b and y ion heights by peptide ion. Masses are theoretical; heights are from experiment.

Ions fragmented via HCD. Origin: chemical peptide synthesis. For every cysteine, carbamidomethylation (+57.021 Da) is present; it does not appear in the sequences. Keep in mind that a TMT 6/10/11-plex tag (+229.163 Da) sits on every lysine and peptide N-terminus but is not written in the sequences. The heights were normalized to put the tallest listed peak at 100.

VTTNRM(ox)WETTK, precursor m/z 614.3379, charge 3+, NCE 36
329.239 / 43% "b1"
376.276 / 57% "y1"
401.243 / 45% "b5++"
430.286 / 21% "b2"
474.760 / 5% "b6++"
477.323 / 57% "y2"
531.334 / 17% "b3"
578.371 / 100% "y3"
645.377 / 17% "b4"
707.414 / 55% "y4"
756.888 / 10% "y10++"
893.493 / 40% "y5"
1465.731 / 19% "b10"

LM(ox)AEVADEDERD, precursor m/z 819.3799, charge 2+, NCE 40
290.146 / 23% "y2"
343.254 / 29% "b1"
419.188 / 100% "y3"
490.290 / 4% "b2"
534.215 / 8% "y4"
561.327 / 2% "b3"
663.258 / 26% "y5"
690.369 / 8% "b4"
789.438 / 3% "b5"
849.322 / 4% "y7"
860.475 / 1% "b6"
948.391 / 7% "y8"
975.502 / 2% "b7"
1077.433 / 3% "y9"
1148.470 / 7% "y10"

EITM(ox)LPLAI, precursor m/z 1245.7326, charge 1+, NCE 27
359.213 / 5% "b1"
413.276 / 7% "y4"
472.297 / 11% "b2"
526.360 / 2% "y5"
573.345 / 10% "b3"
720.380 / 32% "b4"
833.464 / 100% "b5"
887.527 / 2% "y8"
930.517 / 4% "b6"
1043.601 / 17% "b7"
1114.638 / 31% "b8"

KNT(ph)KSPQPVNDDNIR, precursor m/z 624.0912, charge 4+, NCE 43
175.119 / 82% "y1"
288.203 / 16% "y2"
294.218 / 11% "b1++"
351.239 / 22% "b2++"
402.246 / 100% "y3"
517.273 / 74% "y4"
587.428 / 7% "b1"
632.300 / 19% "y5"
701.471 / 9% "b2"
746.343 / 65% "y6"
806.436 / 6% "y12++"
845.411 / 30% "y7"
942.464 / 91% "y8"
1167.575 / 27% "y10"
1254.607 / 6% "y11"